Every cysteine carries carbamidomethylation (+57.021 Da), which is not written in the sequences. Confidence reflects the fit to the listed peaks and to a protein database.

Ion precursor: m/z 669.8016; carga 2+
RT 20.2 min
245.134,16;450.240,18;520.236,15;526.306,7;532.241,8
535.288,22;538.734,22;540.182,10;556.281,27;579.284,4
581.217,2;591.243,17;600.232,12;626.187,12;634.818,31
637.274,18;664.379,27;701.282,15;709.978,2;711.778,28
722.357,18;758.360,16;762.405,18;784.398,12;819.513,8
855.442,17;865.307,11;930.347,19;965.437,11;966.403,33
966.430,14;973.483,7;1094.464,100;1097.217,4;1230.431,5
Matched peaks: [(245.134, "b(2)"), (450.240, "y(4)"), (538.734, "y(10)-H2O++"), (579.284, "y(5)"), (600.232, "b(5)-H2O"), (965.437, "y(9)"), (1094.464, "y(10)")]
Proposed sequence: IMEEDAAEMATK (fairly confident)
Mods: none
Mass error: +3.2 ppm
Backbone bonds with an ion: 4 of 11
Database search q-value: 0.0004
From protein: Meiosis-specific nuclear structural protein 1 (CHLRE_17g737100v5, A0A2K3CRG7)
Protein's organism: Chlamydomonas reinhardtii
Order not shown by the fragments: I1-M2, E4-A7, M9-K12

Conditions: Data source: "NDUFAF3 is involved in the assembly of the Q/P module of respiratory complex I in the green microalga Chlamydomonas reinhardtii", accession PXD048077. Biological source: Chlamydomonas reinhardtii. The sample: material: purified mitochondria; extract: immunoprecipitation eluate. The proteins were cleaved with trypsin. The peptides were measured on Q Exactive.